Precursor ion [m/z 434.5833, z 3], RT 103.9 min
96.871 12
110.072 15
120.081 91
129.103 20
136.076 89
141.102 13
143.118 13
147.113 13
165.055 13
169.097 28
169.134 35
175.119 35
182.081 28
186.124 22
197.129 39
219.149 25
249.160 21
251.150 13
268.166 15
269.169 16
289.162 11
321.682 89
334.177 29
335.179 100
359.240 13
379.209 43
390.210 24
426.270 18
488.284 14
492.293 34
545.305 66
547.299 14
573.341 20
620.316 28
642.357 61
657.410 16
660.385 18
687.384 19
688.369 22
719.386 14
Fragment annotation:
| m/z | ion |
|---|---|
| 175.119 | y1+ +R |
| 359.240 | y3+ +AL |
| 488.284 | y4+ +E |
| 545.305 | y5+ +G |
| 642.357 | y6+ +P |
| 321.682 | y6++ |
| 379.209 | b3+ +LQH |
| 492.293 | b4+ +I |
| 660.385 | b6+ +PA |
| 110.072 | imm(H) |
Candidate: LQHIPAPGEALR (prob. 99%)
Modified residues: none
Chemical formula: C58H96N18O16
Calculated monoisotopic mass: 1300.7252 Da
Mass error: +2.2 ppm
Share of listed intensity explained: 32%
Measured neutral mass: 1300.728 Da
Residues whose order the peaks leave open: L1-H3, P5-A6, A10-L11

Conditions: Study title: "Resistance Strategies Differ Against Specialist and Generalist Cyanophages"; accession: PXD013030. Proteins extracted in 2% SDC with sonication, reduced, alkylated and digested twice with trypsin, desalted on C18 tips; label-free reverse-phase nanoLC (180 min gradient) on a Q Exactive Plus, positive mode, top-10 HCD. Digested with trypsin. Fragmentation type: HCD.